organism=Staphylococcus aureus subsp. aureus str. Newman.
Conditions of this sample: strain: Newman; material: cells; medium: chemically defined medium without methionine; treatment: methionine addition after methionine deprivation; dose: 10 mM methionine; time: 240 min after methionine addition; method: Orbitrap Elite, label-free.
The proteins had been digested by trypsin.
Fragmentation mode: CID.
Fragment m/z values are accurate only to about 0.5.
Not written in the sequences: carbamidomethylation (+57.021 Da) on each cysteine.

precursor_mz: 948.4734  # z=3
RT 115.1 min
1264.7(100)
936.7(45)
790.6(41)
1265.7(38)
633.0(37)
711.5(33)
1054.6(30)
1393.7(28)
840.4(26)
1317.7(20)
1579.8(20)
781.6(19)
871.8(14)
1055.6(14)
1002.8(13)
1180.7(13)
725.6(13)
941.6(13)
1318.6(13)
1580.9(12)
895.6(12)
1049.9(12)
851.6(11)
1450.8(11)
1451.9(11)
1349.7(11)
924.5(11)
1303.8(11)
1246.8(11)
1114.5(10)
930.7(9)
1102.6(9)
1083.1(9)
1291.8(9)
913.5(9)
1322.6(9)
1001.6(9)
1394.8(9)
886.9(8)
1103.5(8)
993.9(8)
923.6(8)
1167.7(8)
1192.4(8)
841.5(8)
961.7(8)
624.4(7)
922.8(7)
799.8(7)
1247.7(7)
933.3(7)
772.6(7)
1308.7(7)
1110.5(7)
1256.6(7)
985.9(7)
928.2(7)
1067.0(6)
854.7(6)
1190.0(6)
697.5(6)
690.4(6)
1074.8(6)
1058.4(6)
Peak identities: 1264.7 y11, 790.6 b15^2, 1265.7 y11 13C, 633.0 y11^2, 711.5 y6, 1054.6 y9, 1393.7 y12, 840.4 y7, 1579.8 b15, 781.6 b15-H2O^2, 871.8 y16^2, 1055.6 y9 13C, 1002.8 b19^2, 941.6 y8, 1580.9 b15 13C, 895.6 b17^2, 1450.8 b14, 1451.9 b14 13C, 924.5 y8-NH3, 1303.8 b13, 1246.8 b12, 1102.6 b10, 1291.8 b24^2, 1322.6 y24^2, 1001.6 b9, 1394.8 y12 13C, 923.6 y8-H2O, 1167.7 y10, 1192.4 b22^2, 841.5 y7 13C, 624.4 y5, 1110.5 b21^2, 1067.0 b20^2, 854.7 b8
Top candidate: TVAKPIDEFTSGGFEPILTESYQADK
Assignment confidence: 99%
Formula: C128H195N29O44 | Calculated mass: 2842.3913 Da | Precursor error: +2.5 ppm | Bonds covered: 16 of 25 | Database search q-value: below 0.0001 | Protein match: 2-oxoglutarate dehydrogenase E1 component (odhA, A6QGW6) | Species: Staphylococcus aureus | Observed mass: 2842.398 Da | Stretches of unproven order: T1-V2, A3-E8, S11-G12, Q23-A24, D25-K26